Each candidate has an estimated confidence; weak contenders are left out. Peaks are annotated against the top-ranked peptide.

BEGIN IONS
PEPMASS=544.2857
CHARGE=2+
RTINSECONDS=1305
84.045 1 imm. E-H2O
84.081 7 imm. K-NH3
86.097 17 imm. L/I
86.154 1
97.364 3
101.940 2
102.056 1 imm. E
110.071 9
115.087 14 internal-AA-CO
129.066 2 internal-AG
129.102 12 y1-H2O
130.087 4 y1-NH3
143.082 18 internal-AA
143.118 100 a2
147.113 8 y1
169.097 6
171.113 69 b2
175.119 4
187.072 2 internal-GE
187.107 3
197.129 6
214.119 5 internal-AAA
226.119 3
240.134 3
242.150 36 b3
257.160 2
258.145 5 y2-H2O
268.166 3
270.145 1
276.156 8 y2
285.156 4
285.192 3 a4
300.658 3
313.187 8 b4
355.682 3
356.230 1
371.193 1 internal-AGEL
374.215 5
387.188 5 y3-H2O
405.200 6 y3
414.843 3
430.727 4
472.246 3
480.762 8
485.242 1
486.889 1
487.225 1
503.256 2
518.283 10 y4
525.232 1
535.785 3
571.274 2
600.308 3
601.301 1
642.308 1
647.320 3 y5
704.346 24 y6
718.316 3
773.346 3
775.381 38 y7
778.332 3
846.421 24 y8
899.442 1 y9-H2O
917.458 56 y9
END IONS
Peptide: AVAAAGELEEK
Reliability: very high
Formula: C46H78N12O18 | Calculated monoisotopic mass: 1086.5557 Da | Mass error: +1.1 ppm | Intensity explained: 82% | Bond coverage: 9 of 10 | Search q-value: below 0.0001 | Protein: UspA domain protein (Pden_1849, A1B352) | Protein's organism: Paracoccus denitrificans | Order not shown by the fragments: A1-V2

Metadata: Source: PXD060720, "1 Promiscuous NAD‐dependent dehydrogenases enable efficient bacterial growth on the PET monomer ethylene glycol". In terms of species, the sample is from Paracoccus denitrificans SD1. The sample: material: cells. The protease here was trypsin. Fragmentation was carried out by HCD, with Orbitrap Exploris 480 as the instrument.